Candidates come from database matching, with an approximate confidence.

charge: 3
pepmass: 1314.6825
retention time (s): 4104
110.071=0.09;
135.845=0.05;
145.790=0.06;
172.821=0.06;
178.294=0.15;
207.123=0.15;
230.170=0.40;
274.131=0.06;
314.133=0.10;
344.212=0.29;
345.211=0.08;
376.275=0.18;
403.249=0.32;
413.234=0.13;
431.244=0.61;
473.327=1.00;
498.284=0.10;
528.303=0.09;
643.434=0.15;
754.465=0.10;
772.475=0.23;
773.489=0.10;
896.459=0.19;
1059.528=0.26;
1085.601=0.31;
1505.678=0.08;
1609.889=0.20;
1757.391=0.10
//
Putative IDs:
#1 [+229.1629]-NSPPPSSYPSVENTGGAVAGPHPGGSLLPTDEGLPK[+229.1629] - fairly high
Mods: a TMT 6/10/11-plex tag on the N-terminus and a TMT 6/10/11-plex tag on K36; Chemical formula: C168[13C]8H275N43[15N]2O57; Theoretical neutral mass: 3941.0213 Da; Error: +1.1 ppm; Intensity explained: 81%; Species: Mus musculus
Explained peaks:
m/z 473.327: y2+
m/z 431.244: b2+
m/z 230.170: intact tag
m/z 403.249: a2+
m/z 1085.601: y8+
m/z 344.212: b1+
m/z 1059.528: b8+
m/z 772.475: y5+
m/z 1609.889: y14+
m/z 896.459: b7+
m/z 376.275: y1+
m/z 643.434: y4+
m/z 413.234: b2-H2O+
m/z 314.133: PTD internal
m/z 754.465: y5-H2O+
m/z 110.071: immonium H

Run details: Organisms in this study: Homo sapiens and Mus musculus. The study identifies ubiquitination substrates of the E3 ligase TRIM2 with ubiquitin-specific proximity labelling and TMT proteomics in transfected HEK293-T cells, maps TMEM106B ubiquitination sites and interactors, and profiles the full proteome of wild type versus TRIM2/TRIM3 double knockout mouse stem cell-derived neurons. Recorded for this sample: method: TMT isobaric labelling, high pH reversed-phase fractionation, nanoLC-MS/MS DDA; fraction: fraction 10. Digestion enzyme: trypsin. Fragmented using HCD.